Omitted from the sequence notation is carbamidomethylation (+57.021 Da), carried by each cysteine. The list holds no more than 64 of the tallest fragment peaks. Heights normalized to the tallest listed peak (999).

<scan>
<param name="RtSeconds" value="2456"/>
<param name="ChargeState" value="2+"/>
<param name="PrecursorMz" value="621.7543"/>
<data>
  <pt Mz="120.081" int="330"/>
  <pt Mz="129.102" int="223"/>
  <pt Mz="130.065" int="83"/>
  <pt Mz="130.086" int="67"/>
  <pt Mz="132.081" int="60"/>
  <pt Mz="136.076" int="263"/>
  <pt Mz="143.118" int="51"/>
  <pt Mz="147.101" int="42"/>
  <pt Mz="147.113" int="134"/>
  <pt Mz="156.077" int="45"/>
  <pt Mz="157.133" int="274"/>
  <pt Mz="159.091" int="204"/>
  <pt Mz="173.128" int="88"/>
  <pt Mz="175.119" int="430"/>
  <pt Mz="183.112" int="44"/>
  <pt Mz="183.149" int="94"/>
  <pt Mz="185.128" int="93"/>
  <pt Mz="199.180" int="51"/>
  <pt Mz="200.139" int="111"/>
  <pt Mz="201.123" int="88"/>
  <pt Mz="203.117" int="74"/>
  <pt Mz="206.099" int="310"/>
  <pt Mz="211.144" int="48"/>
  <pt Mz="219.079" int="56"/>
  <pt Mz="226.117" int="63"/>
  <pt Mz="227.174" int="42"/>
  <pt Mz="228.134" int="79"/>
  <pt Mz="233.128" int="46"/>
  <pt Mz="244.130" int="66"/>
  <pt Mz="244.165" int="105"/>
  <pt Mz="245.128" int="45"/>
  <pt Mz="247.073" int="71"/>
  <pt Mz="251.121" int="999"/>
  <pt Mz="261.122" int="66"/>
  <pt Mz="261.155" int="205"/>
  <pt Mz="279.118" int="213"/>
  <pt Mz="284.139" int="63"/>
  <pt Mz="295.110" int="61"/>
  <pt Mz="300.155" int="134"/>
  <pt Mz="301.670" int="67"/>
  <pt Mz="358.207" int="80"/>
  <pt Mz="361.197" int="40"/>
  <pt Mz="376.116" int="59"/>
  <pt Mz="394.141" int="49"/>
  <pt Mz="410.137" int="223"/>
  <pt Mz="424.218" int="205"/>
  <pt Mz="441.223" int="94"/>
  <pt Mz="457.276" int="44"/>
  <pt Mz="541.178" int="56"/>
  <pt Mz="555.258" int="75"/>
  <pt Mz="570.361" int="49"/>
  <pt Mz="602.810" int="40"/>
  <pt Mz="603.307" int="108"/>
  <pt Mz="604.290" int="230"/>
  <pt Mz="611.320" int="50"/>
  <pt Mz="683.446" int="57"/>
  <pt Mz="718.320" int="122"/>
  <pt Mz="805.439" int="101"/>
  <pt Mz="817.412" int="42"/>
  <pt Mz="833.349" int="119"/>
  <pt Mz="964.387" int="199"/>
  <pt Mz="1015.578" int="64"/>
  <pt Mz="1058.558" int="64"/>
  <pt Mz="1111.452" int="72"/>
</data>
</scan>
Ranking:
- MFMDYMYNK, 0.99
Modifications: none | Precursor error: +1.7 ppm | Cleavages seen: 8 of 8 | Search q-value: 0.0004 | Precursor neutral mass: 1241.494 Da | Residues the ladder does not order: none
Fragment ions: 120.081 immonium F, 129.102 y1-H2O, 130.086 y1-NH3, 136.076 immonium Y, 147.113 y1, 244.130 y2-NH3, 251.121 a2, 261.155 y2, 279.118 b2, 394.141 FMD internal, 410.137 MDY internal, 424.218 y3, 541.178 MDYM internal, 555.258 y4, 718.320 y5, 833.349 y6, 964.387 y7, 1111.452 y8

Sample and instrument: Protein cleavage by trypsin. For these measurements the instrument was Q Exactive HF and fragmentation was done by HCD.